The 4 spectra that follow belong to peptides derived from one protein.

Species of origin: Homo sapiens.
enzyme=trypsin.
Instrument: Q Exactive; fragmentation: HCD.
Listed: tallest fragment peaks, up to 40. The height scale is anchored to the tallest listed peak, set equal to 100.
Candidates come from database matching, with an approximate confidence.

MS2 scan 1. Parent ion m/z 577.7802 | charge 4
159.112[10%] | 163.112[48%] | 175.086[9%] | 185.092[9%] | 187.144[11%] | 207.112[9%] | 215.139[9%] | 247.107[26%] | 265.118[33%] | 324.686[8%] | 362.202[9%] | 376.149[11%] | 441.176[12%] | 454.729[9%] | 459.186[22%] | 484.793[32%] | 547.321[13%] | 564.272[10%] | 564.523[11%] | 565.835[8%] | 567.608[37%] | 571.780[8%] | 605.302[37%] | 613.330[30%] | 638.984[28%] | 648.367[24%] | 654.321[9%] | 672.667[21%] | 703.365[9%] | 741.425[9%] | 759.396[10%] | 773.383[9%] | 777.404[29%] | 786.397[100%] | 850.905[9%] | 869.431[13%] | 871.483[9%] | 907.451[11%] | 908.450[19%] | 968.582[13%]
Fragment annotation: int TI-CO 187.144, int TI 215.139, a2 265.118, y7^2 324.686, y4 362.202, b3-H2O 376.149, y9^2 454.729, y6 547.321, y15^3 567.608, y11^2 571.780, y16^3 605.302, y17^3 638.984, y7 648.367, y18^3 672.667, y8-H2O 759.396, y8 777.404, y15^2 850.905, y16^2 907.451, y9 908.450
Possible sequences: {"EYTTIC(+57.02)RLESFMETGKGASK": "99%"}

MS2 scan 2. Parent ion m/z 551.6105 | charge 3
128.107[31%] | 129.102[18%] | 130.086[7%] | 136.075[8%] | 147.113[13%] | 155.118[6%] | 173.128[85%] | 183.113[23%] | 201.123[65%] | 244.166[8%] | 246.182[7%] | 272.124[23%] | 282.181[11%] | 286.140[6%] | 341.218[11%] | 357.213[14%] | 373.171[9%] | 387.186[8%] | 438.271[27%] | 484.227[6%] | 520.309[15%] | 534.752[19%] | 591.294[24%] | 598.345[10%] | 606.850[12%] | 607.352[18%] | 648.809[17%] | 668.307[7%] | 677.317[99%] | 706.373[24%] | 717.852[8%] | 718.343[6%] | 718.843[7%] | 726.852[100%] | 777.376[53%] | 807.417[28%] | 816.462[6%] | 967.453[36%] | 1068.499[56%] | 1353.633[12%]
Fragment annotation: y1-H2O 129.102, y1-NH3 130.086, y1 147.113, a2 173.128, b2-H2O 183.113, b2 201.123, int VGD 272.124, b3-H2O 282.181, int GDI 286.140, b4 357.213, int TVGD 373.171, int GDIT 387.186, y9^2 484.227, y5 520.309, y10^2 534.752, y11^2 591.294, y12^2 648.809, y13-H2O^2 668.307, y13^2 677.317, y7 706.373, y14-H2O^2 717.852, y14-NH3^2 718.343, y14-NH3^2+i 718.843, y14^2 726.852, y15^2 777.376, y8 807.417, y9 967.453, y10 1068.499, y13 1353.633
Possible sequences: {"VTVGDITC(+57.02)TGEGTSKK": "99%"}

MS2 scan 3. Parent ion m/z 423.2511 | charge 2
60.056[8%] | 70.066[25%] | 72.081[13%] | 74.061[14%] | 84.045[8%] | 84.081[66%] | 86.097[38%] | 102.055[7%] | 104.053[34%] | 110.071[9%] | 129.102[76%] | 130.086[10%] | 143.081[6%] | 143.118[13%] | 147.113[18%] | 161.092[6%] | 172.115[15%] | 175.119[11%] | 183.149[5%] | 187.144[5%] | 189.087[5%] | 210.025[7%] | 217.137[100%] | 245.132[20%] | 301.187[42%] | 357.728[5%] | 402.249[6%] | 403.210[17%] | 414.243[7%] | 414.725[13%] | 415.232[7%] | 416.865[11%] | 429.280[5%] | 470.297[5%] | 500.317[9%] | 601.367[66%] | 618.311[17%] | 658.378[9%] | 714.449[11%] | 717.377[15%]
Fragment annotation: P immonium 70.066, T immonium 74.061, K-NH3 immonium 84.081, L/I immonium 86.097, M immonium 104.053, y1-H2O 129.102, y1-NH3 130.086, y1 147.113, a2 217.137, b2 245.132, y3 301.187, y7^2 357.728, precursor-H2O^2 414.243, y4 429.280, y5 500.317, y6 601.367, y7 714.449
Possible sequences: {"MITAKPGK": "99%"}

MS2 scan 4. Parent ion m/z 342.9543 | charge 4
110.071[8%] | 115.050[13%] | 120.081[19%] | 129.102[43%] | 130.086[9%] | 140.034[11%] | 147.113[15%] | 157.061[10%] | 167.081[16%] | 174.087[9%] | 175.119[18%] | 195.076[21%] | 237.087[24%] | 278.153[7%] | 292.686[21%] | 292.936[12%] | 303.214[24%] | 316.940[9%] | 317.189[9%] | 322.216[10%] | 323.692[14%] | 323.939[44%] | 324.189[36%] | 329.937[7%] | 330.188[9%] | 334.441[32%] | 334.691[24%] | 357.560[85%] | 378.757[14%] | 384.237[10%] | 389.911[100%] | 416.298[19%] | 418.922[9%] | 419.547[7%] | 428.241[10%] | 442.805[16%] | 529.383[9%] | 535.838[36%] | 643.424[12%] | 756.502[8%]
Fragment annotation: a2 174.087, y1 175.119, y10^4 292.686, y10^4+i 292.936, y2 303.214, y5^2 322.216, y9^3 357.560, y6^2 378.757, y10^3 389.911, y3 416.298, y11^3 418.922, y7^2 442.805, y4 529.383, y9^2 535.838, y5 643.424, y6 756.502
Possible sequences: {"NSPGEKINLLKR": "99%"}

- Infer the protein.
  Interferon-inducible double-stranded RNA-dependent protein kinase activator A (PRKRA, O75569).

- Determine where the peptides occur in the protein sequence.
  MITAKPGK (26-33), VTVGDITCTGEGTSKK (70-85), EYTTICRLESFMETGKGASK (158-177), NSPGEKINLLKR (220-231).

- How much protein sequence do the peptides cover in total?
  56 of 313 residues, which is 18%.